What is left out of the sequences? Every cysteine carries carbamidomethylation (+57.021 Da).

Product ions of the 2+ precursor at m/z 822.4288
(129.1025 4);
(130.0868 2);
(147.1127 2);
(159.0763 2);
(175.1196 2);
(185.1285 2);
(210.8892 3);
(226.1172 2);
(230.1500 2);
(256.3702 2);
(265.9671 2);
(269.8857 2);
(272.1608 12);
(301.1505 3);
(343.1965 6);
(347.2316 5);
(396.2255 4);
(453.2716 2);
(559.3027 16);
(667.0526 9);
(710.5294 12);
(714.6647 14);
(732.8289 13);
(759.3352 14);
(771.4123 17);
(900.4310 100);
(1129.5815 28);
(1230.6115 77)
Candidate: SALAATTKPDEPDSLK
P(correct): 99%
Modified residues: none
Chemical formula: C70H118N18O27
Calculated monoisotopic mass: 1642.8414 Da
Explained intensity: 73%
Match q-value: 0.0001
From protein: Uncharacterized protein (CHLRE_13g569250v5, A0A2K3CZI4)
Species: Chlamydomonas reinhardtii
Precursor neutral mass: 1642.843 Da
Labelled peaks: 147.1127 = y(1); 347.2316 = y(3); 559.3027 = y(5); 900.4310 = y(8); 1129.5815 = y(10); 1230.6115 = y(11); 159.0763 = b(2); 272.1608 = b(3); 343.1965 = b(4); 129.1025 = y(1)-18; 130.0868 = y(1)-17; 396.2255 = b(5)-18; 185.1285 = internal AL; 230.1500 = internal TK

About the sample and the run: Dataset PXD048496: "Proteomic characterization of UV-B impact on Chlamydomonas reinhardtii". The specimen is from Chlamydomonas reinhardtii. Conditions of this sample: material: cells, membrane-enriched pellet; treatment: control (UV-B blocked); time: 16 h; medium: High Salt Medium. Digestion protease: trypsin. Mass spectrometer: Q Exactive HF.